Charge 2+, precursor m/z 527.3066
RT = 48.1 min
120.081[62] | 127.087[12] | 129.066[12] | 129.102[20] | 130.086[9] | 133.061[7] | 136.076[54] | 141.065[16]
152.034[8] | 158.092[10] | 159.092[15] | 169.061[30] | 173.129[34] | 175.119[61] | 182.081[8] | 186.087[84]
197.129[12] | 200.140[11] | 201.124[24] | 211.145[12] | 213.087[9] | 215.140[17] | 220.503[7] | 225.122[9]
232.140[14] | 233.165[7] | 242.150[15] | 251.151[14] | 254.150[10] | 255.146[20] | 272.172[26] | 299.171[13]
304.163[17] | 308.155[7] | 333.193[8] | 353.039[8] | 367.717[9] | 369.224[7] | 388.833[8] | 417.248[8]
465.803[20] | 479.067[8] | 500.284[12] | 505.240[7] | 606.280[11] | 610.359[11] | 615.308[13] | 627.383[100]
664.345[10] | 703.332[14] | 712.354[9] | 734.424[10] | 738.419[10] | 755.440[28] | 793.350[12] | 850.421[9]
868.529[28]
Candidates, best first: {"GQIQPLLER": "confident"}
Modified residues: none | Molecular formula: C46H80N14O14 | Monoisotopic mass: 1052.5978 Da | Error: +0.8 ppm | Cleavages seen: 6 of 8 | Source protein: Importin N-terminal domain-containing protein (PTSG_00441, F2TWH6) | Species: Salpingoeca rosetta | Precursor neutral mass: 1052.599 Da
Peak identities: 175.12 (y1) | 304.16 (y2) | 417.25 (y3) | 627.38 (y5) | 755.44 (y6) | 868.53 (y7) | 186.09 (b2) | 299.17 (b3) | 610.36 (y5-NH3) | 738.42 (y6-NH3) | 369.22 (y6-H2O++) | 169.06 (b2-NH3) | 158.09 (a2)

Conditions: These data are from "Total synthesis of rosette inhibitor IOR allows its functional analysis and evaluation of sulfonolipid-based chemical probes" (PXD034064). Protein cleavage by trypsin.